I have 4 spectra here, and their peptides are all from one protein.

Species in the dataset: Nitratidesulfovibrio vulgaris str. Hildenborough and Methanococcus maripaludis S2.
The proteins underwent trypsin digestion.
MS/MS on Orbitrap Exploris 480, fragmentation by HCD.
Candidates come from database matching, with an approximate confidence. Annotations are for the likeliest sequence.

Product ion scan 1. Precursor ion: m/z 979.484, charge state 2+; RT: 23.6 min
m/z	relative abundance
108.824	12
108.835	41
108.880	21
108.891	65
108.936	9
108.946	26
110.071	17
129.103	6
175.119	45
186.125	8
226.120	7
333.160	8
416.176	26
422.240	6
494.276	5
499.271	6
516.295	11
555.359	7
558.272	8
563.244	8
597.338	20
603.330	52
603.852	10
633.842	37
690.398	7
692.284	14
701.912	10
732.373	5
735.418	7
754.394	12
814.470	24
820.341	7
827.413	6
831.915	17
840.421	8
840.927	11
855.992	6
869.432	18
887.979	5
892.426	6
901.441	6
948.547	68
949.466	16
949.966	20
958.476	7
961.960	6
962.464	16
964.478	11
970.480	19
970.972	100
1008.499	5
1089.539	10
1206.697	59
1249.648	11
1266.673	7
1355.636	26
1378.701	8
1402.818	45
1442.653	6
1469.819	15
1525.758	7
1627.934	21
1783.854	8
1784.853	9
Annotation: 175.12 y1 +R, 516.30 y4 +PLM, 603.33 y5 +S, 732.37 y6 +E, 869.43 y7 +H, 1266.67 y11, 633.84 y11(2+), 840.42 y14(2+) +HFE, 416.18 b3 +FMH, 563.24 b4 +F, 692.28 b5 +E, 820.34 b7 +GA, 1089.54 b9 +IR, 1355.64 b11 +HE, 1442.65 b12 +S, 1783.85 b15 +PLM, 892.43 b15(2+), 499.27 y4-NH3, 1008.50 y8-NH3, 1249.65 y11-NH3, 1378.70 y12-NH3, 1525.76 y13-NH3, 831.92 y14-NH3(2+), 970.48 prec-H2O(2+), 970.97 prec-NH3(2+), 110.07 immonium H, 840.93 y14(2+) M+1, 1784.85 b15 M+1
Ranking:
1. FMHFEGAIRHESPLMR [confident]

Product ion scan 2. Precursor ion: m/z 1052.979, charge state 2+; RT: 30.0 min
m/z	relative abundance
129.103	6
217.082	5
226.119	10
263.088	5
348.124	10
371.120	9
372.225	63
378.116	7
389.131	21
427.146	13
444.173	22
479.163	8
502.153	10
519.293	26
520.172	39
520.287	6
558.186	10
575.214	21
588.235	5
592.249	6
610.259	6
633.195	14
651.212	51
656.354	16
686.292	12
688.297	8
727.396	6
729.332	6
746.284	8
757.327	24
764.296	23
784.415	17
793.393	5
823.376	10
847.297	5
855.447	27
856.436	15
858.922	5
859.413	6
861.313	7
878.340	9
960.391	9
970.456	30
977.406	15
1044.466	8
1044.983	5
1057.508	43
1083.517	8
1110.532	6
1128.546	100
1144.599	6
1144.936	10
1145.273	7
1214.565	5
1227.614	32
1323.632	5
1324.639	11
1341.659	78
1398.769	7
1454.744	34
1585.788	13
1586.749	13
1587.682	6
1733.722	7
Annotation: 372.23 y3 +PQK, 519.29 y4 +F, 656.35 y5 +H, 727.40 y6 +A, 784.42 y7 +G, 855.45 y8 +A, 1057.51 y10 +SD, 1128.55 y11 +A, 1227.61 y12 +V, 1341.66 y13 +N, 1454.74 y14 +I, 1585.79 y15 +M, 793.39 y15(2+), 858.92 y16(2+) +M, 389.13 b4, 520.17 b5 +M, 651.21 b6 +M, 764.30 b7 +I, 878.34 b8 +N, 977.41 b9 +V, 1733.72 b17, 129.10 y1-H2O, 1110.53 y11-H2O, 1324.64 y13-NH3, 371.12 b4-H2O, 746.28 b7-H2O, 861.31 b8-NH3, 1044.47 prec-NH3(2+), 217.08 internal DT, 226.12 internal PQ, 263.09 internal MM, 348.12 internal TDM, 378.12 internal DMM, 479.16 internal TDMM
Ranking:
1. GDTDMMINVASDAGAHFPQK [confident]

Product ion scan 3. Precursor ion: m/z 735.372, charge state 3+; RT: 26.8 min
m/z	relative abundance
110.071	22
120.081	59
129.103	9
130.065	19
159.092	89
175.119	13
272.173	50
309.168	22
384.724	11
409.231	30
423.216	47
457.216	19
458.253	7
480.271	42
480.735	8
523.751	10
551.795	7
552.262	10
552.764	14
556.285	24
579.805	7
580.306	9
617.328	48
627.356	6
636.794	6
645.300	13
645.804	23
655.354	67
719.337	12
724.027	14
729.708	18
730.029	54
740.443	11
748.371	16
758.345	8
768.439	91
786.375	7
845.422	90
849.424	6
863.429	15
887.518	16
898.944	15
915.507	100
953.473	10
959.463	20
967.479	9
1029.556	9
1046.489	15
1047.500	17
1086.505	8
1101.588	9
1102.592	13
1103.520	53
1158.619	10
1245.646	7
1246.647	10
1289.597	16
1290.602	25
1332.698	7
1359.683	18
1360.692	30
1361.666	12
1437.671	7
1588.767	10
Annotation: 175.12 y1 +R, 272.17 y2 +P, 409.23 y3 +H, 480.27 y4 +A, 617.33 y5 +H, 309.17 y5(2+), 748.37 y6 +M, 845.42 y7 +P, 423.22 y7(2+), 959.46 y8 +N, 1046.49 y9 +S, 523.75 y9(2+), 1103.52 y10 +G, 552.26 y10(2+), 1289.60 y11 +W, 645.30 y11(2+), 967.48 y17(2+), 457.22 b4, 556.29 b5 +V, 655.35 b6 +V, 768.44 b7 +L, 384.72 b7(2+), 915.51 b8 +F, 458.25 b8(2+), 1101.59 b9 +W, 1158.62 b10 +G, 579.81 b10(2+), 1245.65 b11 +S, 1359.68 b12 +N, 636.79 y11-NH3(2+), 627.36 a6, 740.44 a7, 887.52 a8, 110.07 immonium H, 120.08 immonium F, 159.09 immonium W, 552.76 y10(2+) M+1, 580.31 b10(2+) M+1, 1047.50 y9 M+1, 1246.65 b11 M+1, 1290.60 y11 M+1
Ranking:
1. NRADVVLFWGSNPMHAHPR [confident]

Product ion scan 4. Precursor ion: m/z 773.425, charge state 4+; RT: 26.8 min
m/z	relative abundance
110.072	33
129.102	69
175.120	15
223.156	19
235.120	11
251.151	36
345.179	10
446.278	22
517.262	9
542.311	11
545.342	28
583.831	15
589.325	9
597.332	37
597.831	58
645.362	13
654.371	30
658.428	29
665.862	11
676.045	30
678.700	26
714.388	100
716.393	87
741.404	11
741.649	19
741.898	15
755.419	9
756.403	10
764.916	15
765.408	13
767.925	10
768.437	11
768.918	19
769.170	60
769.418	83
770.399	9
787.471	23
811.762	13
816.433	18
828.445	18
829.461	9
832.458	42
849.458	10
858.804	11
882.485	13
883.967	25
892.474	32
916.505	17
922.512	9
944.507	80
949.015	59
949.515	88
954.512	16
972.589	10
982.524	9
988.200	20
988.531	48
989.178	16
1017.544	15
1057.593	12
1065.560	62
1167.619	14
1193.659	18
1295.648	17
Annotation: 175.12 y1 +R, 446.28 y4 +SAL, 545.34 y5 +V, 658.43 y6 +L, 787.47 y7 +E, 1065.56 y9 +DY, 1193.66 y10 +K, 597.33 y10(2+), 665.86 y11(2+) +H, 714.39 y12(2+) +P, 828.45 y14(2+) +VE, 892.47 y15(2+) +Q, 949.02 y16(2+) +L, 1017.54 y17(2+) +H, 678.70 y17(3+), 716.39 y18(3+) +I, 858.80 y22(3+), 954.51 y25(3+) +DTA, 988.20 y26(3+) +T, 741.40 y26(4+), 345.18 b3 +KTD, 517.26 b5 +TA, 645.36 b6 +K, 944.51 b9 +LAD, 1057.59 b10 +I, 597.83 b11(2+) +H, 654.37 b12(2+) +L, 832.46 b15(2+) +QVE, 949.52 b17(2+) +PH, 676.05 b18(3+) +K, 811.76 b21(3+) +DYE, 849.46 b22(3+) +L, 770.40 y13-NH3(2+), 883.97 y15-NH3(2+), 768.92 prec-H2O(4+), 769.17 prec-NH3(4+), 223.16 internal IH-CO, 235.12 internal PH, 251.15 internal IH, 110.07 immonium H, 741.65 y26(4+) M+1, 741.90 y26(4+) M+2, 769.42 prec-NH3(4+) M+1, 988.53 y26(3+) M+1
Ranking:
1. KTDTAKLADIHLQVEPHKDYELVSALR [confident]

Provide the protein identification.
Tungsten-containing formylmethanofuran dehydrogenase 2 subunit B (fwdB, Q6LWL8, Methanococcus maripaludis).

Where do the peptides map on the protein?
FMHFEGAIRHESPLMR (42-57), NRADVVLFWGSNPMHAHPR (143-161), KTDTAKLADIHLQVEPHKDYELVSALR (191-217), GDTDMMINVASDAGAHFPQK (336-355).

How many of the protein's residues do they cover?
82 of 434 residues, which is 19%.